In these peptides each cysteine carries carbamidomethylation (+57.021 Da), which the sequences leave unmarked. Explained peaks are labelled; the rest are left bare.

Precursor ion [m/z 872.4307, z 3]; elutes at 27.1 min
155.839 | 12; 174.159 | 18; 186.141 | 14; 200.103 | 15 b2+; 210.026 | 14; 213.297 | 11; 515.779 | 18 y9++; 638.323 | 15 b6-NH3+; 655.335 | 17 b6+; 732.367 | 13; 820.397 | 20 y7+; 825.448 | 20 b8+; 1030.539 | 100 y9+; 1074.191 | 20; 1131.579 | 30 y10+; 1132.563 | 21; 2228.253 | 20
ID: AQLNEVAVGGSSNDAATPITQSEEVK - 0.60
Observed mass: 2614.270 Da

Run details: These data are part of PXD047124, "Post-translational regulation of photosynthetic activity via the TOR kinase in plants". Sampled organism(s): Nicotiana benthamiana. Sample conditions: material: leaf; treatment: biotin labelling; time: 30 min; extract: streptavidin enrichment of biotinylated proteins. The peptides result from digestion with trypsin. Run on Q Exactive, fragmented with HCD.